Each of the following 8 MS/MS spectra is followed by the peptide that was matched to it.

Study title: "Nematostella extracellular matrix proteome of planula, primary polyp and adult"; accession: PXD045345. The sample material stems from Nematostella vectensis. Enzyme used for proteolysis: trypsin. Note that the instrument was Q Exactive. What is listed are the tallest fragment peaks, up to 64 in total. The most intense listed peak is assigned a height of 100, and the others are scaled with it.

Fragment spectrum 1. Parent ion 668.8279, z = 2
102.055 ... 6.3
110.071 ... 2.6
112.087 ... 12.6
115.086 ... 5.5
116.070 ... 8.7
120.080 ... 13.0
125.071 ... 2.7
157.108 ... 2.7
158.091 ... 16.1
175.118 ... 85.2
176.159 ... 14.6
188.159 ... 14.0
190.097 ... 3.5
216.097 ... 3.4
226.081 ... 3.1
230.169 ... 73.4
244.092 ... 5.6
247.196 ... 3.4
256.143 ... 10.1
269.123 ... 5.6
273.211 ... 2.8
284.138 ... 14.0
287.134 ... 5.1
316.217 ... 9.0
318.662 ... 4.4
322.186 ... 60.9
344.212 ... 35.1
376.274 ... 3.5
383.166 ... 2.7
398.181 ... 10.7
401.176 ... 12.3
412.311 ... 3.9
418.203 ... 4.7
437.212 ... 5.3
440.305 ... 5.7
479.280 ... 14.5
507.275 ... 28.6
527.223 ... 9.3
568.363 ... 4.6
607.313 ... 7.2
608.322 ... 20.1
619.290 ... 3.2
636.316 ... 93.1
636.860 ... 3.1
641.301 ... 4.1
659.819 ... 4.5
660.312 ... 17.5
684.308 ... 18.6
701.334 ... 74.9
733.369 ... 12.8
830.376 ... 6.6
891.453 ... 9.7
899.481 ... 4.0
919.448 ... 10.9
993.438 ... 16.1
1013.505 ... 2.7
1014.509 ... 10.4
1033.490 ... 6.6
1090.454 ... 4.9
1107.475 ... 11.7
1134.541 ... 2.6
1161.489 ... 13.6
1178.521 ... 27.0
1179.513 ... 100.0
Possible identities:
- [TMT6plex]-NYEPWNER (very strong)
PTMs: a TMT 6/10/11-plex tag on the N-terminus
Bonds covered: 7 of 7
Fragment annotation:
102.06,imm. E
112.09,imm. R-NH3
157.11,y1-H2O
158.09,y1-NH3
175.12,y1
216.10,int(NE-CO)
226.08,int(NE-H2O)
230.17,cleaved tag
244.09,int(NE)
256.14,int(PW-CO)
284.14,int(PW)
287.13,y2-NH3
316.22,a1
344.21,b1
398.18,int(PWN)
401.18,y3-NH3
418.20,y3
479.28,a2
507.28,b2
527.22,int(EPWN)
608.32,a3
619.29,b3-NH3
636.32,b3
659.82,p-H2O^2+
660.31,p-NH3^2+
684.31,y5-NH3
701.33,y5
733.37,b4
830.38,y6
891.45,a5
919.45,b5
993.44,y7
1033.49,b6

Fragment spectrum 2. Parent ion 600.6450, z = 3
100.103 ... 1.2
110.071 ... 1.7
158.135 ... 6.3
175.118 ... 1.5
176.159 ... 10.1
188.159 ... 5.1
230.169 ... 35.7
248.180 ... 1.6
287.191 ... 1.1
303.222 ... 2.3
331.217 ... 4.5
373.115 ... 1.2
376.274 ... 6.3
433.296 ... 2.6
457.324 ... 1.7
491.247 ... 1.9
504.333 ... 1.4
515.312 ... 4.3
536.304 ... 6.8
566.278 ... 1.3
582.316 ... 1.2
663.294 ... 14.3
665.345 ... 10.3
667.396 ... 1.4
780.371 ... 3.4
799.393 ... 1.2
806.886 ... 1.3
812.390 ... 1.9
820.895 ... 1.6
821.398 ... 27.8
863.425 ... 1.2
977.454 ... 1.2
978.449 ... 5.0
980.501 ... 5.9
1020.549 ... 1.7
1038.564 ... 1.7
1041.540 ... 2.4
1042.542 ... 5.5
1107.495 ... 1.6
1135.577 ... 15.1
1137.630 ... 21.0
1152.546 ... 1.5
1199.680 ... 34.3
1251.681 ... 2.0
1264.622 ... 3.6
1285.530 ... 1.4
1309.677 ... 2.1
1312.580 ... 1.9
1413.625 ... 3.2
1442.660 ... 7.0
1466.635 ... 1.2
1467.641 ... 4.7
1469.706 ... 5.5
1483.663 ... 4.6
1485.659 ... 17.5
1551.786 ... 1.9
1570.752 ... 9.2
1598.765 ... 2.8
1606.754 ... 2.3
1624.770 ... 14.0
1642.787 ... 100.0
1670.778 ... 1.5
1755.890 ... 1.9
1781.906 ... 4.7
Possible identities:
- [TMT6plex]-TC[Carbamidomethyl]GDK[TMT6plex]DEC[Carbamidomethyl]K[TMT6plex] (very strong)
PTMs: a TMT 6/10/11-plex tag on the N-terminus, carbamidomethylation on C2, a TMT 6/10/11-plex tag on K5, carbamidomethylation on C8 and a TMT 6/10/11-plex tag on K9
Bonds covered: 7 of 8
Fragment annotation:
230.17,cleaved tag
303.22,a1
331.22,b1
376.27,y1
491.25,b2
536.30,y2
663.29,b4
665.35,y3
780.37,y4
1020.55,b5
1135.58,b6
1137.63,y5
1264.62,b7
1309.68,y7
1469.71,y8

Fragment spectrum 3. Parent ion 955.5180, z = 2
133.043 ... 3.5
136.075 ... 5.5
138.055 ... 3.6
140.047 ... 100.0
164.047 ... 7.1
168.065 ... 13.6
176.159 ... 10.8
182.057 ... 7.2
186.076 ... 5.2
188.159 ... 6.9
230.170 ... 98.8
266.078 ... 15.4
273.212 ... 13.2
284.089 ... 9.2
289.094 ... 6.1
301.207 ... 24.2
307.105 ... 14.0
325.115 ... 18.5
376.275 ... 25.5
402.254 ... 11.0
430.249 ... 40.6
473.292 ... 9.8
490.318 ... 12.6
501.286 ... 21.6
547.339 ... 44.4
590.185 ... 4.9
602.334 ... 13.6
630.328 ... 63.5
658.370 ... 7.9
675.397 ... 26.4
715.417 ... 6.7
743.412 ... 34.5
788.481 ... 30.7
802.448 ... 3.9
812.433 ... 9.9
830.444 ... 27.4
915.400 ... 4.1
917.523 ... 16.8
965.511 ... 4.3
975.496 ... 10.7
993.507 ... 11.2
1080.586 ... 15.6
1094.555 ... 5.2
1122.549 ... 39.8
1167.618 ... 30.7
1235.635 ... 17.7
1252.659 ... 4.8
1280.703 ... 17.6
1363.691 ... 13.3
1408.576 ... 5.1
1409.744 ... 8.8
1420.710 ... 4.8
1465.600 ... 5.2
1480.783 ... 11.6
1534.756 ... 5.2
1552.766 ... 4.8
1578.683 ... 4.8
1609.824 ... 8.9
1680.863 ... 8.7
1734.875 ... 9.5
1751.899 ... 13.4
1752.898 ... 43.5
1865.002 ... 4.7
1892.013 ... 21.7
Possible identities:
- [TMT6plex]-AEAELSYELQGNK[TMT6plex] (very strong)
PTMs: a TMT 6/10/11-plex tag on the N-terminus and a TMT 6/10/11-plex tag on K13
Bonds covered: 12 of 12
Fragment annotation:
136.08,imm. Y
230.17,cleaved tag
273.21,a1
301.21,b1
376.28,y1
402.25,a2
430.25,b2
473.29,a3
490.32,y2
501.29,b3
547.34,y3
602.33,a4
630.33,b4
658.37,y4-NH3
675.40,y4
715.42,a5
743.41,b5
788.48,y5
802.45,a6
812.43,b6-H2O
830.44,b6
917.52,y6
965.51,a7
975.50,b7-H2O
993.51,b7
1080.59,y7
1094.56,a8
1122.55,b8
1167.62,y8
1235.64,b9
1280.70,y9
1363.69,b10
1409.74,y10
1420.71,b11
1480.78,y11
1534.76,b12
1609.82,y12

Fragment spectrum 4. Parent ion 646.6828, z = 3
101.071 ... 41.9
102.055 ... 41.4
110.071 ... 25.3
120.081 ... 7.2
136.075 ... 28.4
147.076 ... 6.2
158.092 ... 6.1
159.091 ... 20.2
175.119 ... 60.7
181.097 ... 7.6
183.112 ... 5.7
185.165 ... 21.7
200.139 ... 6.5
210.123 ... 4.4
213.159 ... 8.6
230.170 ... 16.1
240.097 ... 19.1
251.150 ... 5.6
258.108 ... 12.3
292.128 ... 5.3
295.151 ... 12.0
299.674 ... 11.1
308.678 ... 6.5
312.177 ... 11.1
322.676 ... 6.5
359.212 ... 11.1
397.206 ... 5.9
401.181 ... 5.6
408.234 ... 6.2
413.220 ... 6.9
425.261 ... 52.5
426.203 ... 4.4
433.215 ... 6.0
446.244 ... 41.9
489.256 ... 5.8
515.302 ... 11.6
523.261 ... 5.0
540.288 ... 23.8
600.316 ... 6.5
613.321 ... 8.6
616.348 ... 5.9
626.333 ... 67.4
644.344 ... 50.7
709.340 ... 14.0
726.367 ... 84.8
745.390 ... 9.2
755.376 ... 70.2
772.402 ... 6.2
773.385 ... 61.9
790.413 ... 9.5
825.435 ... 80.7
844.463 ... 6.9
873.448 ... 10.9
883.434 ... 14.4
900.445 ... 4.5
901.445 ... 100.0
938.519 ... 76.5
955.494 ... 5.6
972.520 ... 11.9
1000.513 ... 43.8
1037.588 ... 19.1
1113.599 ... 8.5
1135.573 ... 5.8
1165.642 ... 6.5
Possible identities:
- [TMT6plex]-ESPTEQVIVWDIHR (very strong)
PTMs: a TMT 6/10/11-plex tag on the N-terminus
Bonds covered: 12 of 13
Fragment annotation:
101.07,imm. Q
102.06,imm. E
110.07,imm. H
158.09,y1-NH3
159.09,imm. W
175.12,y1
185.17,int(VI-CO)
213.16,int(VI)
230.17,cleaved tag
240.10,int(EQ-H2O)
251.15,int(IH)
258.11,int(EQ)
295.15,y2-NH3
312.18,y2
359.21,b1
401.18,int(VWD)
408.23,y3-NH3
413.22,y6^2+
425.26,y3
446.24,b2
515.30,a3
523.26,y4-NH3
540.29,y4
616.35,a4
626.33,b4-H2O
644.34,b4
709.34,y5-NH3
726.37,y5
745.39,a5
755.38,b5-H2O
773.39,b5
790.41,y13^2+
825.44,y6
873.45,b13-H2O^2+
883.43,b6-H2O
901.45,b6
938.52,y7
972.52,a7
1000.51,b7
1037.59,y8
1113.60,b8
1165.64,y9

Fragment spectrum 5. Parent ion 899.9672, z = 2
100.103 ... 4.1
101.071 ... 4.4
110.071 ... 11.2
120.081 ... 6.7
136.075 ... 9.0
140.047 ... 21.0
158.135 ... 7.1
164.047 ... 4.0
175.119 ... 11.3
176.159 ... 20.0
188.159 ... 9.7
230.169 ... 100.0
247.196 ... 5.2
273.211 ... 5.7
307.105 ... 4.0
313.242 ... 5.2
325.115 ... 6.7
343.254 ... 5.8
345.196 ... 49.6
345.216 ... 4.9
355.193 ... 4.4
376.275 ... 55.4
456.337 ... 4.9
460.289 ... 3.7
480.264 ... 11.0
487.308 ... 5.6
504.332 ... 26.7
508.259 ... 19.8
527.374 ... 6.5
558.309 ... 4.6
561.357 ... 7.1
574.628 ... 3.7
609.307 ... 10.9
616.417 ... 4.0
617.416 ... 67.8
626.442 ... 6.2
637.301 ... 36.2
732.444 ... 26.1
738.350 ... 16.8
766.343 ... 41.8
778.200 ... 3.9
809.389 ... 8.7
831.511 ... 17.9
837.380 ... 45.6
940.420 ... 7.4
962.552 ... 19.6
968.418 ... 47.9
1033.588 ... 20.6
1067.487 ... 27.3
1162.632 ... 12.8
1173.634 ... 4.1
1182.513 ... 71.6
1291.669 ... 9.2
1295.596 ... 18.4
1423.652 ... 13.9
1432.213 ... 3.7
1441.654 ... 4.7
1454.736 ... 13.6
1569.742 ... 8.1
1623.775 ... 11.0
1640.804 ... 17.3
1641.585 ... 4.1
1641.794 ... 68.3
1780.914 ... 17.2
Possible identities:
- [TMT6plex]-DYEEAMVDLQK[TMT6plex] (very strong)
PTMs: a TMT 6/10/11-plex tag on the N-terminus and a TMT 6/10/11-plex tag on K11
Bonds covered: 10 of 10
Fragment annotation:
101.07,imm. Q
136.08,imm. Y
230.17,cleaved tag
345.20,b1
376.28,y1
480.26,a2
487.31,y2-NH3
504.33,y2
508.26,b2
609.31,a3
617.42,y3
637.30,b3
732.44,y4
738.35,a4
766.34,b4
809.39,a5
831.51,y5
837.38,b5
940.42,a6
962.55,y6
968.42,b6
1033.59,y7
1067.49,b7
1162.63,y8
1182.51,b8
1291.67,y9
1295.60,b9
1423.65,b10
1454.74,y10

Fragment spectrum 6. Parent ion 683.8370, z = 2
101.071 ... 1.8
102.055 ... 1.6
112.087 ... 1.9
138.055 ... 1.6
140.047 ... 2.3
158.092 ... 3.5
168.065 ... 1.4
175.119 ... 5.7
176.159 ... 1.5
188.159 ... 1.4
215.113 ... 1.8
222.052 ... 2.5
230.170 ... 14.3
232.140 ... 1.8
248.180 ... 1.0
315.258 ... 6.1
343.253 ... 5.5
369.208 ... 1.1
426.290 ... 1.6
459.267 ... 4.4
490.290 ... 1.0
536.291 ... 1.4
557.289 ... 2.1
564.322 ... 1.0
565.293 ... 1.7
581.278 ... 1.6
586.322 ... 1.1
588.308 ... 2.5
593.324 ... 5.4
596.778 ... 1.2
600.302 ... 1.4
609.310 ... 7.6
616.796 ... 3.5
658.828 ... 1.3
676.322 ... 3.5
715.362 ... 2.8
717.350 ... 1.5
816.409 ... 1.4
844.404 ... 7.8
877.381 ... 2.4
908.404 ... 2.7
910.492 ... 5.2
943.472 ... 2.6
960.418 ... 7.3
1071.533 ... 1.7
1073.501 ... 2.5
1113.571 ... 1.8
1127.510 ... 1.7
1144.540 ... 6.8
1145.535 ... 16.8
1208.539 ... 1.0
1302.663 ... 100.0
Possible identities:
- [TMT6plex]-LM[Oxidation]C[Carbamidomethyl]EEVQGR (strong)
PTMs: a TMT 6/10/11-plex tag on the N-terminus, oxidation on M2 and carbamidomethylation on C3
Bonds covered: 7 of 8
Fragment annotation:
101.07,imm. Q
102.06,imm. E
112.09,imm. R-NH3
158.09,y1-NH3
175.12,y1
215.11,y2-NH3
230.17,cleaved tag
232.14,y2
315.26,a1
343.25,b1
426.29,b2-CH4SO
459.27,y4
490.29,b2
586.32,b3-CH4SO
588.31,y5
715.36,b4-CH4SO
717.35,y6
844.40,b5-CH4SO
877.38,y7
908.40,b5
943.47,b6-CH4SO
960.42,y8-CH4SO
1071.53,b7-CH4SO

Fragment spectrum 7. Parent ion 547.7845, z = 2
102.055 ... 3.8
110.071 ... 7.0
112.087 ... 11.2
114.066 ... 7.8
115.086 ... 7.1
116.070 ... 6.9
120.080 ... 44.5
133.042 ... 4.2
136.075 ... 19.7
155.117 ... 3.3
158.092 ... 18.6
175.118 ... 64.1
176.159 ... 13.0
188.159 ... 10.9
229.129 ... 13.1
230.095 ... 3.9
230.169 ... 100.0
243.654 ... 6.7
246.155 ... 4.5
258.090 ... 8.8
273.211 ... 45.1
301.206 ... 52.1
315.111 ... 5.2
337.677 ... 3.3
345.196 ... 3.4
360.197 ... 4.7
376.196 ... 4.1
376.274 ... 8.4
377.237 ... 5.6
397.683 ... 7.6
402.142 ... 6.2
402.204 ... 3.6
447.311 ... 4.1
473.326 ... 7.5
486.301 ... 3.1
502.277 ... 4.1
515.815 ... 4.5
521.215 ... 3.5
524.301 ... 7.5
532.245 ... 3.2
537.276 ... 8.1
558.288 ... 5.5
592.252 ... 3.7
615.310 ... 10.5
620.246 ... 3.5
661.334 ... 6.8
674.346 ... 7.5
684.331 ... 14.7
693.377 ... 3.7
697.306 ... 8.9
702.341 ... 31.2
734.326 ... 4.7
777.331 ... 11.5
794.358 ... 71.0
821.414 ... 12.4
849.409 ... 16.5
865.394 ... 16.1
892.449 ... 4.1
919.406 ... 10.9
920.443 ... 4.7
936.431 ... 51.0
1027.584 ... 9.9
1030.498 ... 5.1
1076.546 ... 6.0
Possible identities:
- [TMT6plex]-APC[Carbamidomethyl]GSFAR (very strong)
PTMs: a TMT 6/10/11-plex tag on the N-terminus and carbamidomethylation on C3
Bonds covered: 7 of 7
Fragment annotation:
112.09,imm. R-NH3
120.08,imm. F
133.04,imm. C(cam)
158.09,y1-NH3
175.12,y1
229.13,y2-NH3
230.10,int(PC[Carbamidomethyl]-CO)
230.17,cleaved tag
246.16,y2
258.09,int(PC[Carbamidomethyl])
273.21,a1
301.21,b1
315.11,int(PC[Carbamidomethyl]G)
376.20,y3-NH3
397.68,y7^2+
402.14,int(PC[Carbamidomethyl]GS)
537.28,y5
558.29,b3
615.31,b4
620.25,int(PC[Carbamidomethyl]GSFA)
674.35,a5
684.33,b5-H2O
697.31,y6
702.34,b5
777.33,y7-NH3
794.36,y7
821.41,a6
849.41,b6
892.45,a7
920.44,b7

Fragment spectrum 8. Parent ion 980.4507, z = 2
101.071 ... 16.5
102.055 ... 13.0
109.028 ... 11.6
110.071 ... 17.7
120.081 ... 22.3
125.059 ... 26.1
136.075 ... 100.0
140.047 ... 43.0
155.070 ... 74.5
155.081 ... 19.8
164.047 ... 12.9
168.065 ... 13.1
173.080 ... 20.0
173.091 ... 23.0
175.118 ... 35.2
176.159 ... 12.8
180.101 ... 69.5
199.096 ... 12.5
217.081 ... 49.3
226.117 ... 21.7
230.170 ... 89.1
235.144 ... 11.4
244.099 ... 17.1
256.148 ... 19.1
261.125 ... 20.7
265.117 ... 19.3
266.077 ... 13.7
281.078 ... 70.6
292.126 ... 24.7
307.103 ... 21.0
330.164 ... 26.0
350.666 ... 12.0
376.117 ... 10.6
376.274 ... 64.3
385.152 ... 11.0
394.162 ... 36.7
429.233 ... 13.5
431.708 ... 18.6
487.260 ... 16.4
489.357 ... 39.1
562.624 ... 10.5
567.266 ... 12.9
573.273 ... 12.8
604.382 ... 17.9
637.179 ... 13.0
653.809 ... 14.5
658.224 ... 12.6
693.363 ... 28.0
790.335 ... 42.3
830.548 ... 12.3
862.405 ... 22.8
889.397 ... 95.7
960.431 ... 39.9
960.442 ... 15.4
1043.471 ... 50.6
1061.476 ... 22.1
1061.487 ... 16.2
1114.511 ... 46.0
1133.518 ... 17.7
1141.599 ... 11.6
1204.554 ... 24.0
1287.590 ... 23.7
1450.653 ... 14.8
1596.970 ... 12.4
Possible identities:
- [TMT6plex]-DNNC[Carbamidomethyl]GVATAATYVLM[Oxidation]D (strong)
PTMs: a TMT 6/10/11-plex tag on the N-terminus, carbamidomethylation on C4 and oxidation on M15
Bonds covered: 7 of 15
Fragment annotation:
136.08,imm. Y
217.08,y2-CH4SO
230.17,cleaved tag
281.08,y2
330.16,y3-CH4SO
394.16,y3
429.23,y4-CH4SO
573.27,b3
790.34,b5
889.40,b6
960.44,b7
1043.47,b8-H2O
1061.49,b8
1114.51,b9-H2O
1287.59,b11-NH3
1450.65,b12-NH3